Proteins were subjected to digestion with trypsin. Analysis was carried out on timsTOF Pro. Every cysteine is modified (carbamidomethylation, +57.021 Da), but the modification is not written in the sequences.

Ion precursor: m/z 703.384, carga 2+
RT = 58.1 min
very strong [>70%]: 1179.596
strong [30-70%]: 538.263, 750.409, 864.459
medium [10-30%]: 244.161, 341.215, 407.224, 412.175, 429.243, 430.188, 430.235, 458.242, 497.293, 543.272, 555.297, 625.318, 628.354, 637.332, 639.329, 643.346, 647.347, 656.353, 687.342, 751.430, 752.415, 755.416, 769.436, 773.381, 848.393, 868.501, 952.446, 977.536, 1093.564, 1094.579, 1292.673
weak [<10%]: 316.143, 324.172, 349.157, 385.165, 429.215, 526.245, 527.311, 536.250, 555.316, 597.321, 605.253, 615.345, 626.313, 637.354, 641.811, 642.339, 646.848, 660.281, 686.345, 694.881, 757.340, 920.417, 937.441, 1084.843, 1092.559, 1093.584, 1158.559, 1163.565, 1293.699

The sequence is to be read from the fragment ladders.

The precursor m/z of 703.384 at charge 2+ translates to a neutral mass of 1404.753 Da.

Starting from water plus a proton (19.018), the y series reads from the C-terminus:
y2 244.161: +225.143 = a gap (could be K + P, in either order)
y3 407.224: +163.063 = Y
y4 538.263: +131.039 = M
y5 637.332: +99.069 = V
y6 750.409: +113.077 = L/I
y7 864.459: +114.050 = N
y8 977.536: +113.077 = L/I
y9 1092.559: +115.023 = D
y10 1179.596: +87.037 = S
y11 1292.673: +113.077 = L/I
Difference between MH+ and the last y ion: 113.09 = L/I

b ladder, starting at 1.007 for a proton, read from the N-terminus:
b 656.353: +655.346 = residues not identified by this step
b 769.436: +113.083 = L/I
b 868.501: +99.065 = V

Reading, N- to C-terminus: LLSDLNLVMY[gap 225.143] (unresolved stretches are given as masses). L stands for leucine or isoleucine, which have the same mass.

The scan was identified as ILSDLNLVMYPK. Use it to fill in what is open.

Gap 225.143 -> PK (225.148)
Its calculated mass is 1404.769 Da, and the precursor gives 1404.753.

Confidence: firm
What each peak is:
| m/z | ion |
|---|---|
| 244.161 | y2 |
| 407.224 | y3 |
| 538.263 | y4 |
| 637.332 | y5 |
| 750.409 | y6 |
| 864.459 | y7 |
| 977.536 | y8 |
| 1092.559 | y9 |
| 1179.596 | y10 |
| 1292.673 | y11 |
| 646.848 | y11++ |
| 656.353 | b6 |
| 769.436 | b7 |
| 868.501 | b8 |
| 639.329 | b6-NH3 |
| 751.430 | b7-H2O |
| 752.415 | b7-NH3 |
| 628.354 | a6 |
| 694.881 | parent-NH3++ |
| 341.215 | int LNL |
| 430.188 | int SDLN |